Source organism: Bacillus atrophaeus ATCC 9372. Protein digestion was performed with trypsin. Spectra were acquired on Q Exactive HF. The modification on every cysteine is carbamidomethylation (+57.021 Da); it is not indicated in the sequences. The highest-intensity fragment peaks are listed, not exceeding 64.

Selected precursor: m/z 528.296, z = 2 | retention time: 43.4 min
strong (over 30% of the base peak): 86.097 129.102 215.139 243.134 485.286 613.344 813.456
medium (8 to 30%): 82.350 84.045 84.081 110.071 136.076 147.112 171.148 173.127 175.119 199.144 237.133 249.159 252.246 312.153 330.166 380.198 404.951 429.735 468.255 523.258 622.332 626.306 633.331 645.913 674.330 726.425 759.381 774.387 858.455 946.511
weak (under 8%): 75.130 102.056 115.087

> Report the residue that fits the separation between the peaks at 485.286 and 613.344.
Measured gap 128.058 versus residue mass 128.059: a match to glutamine (Q).

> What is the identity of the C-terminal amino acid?
Arginine, symbol R.

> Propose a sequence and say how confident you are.
IESIQPVNR (confident, 99%)

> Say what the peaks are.
175.119 [y1], 485.286 [y4], 613.344 [y5], 726.425 [y6], 813.456 [y7], 243.134 [b2], 330.166 [b3], 468.255 [y4-NH3], 312.153 [b3-H2O], 215.139 [a2], 84.045 [Imm-E-H2O], 86.097 [Imm-L/I], 102.056 [Imm-E]

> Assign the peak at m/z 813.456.
m/z 813.456 is identified as y7, representing the last 7 residues (SIQPVNR), charge 1+.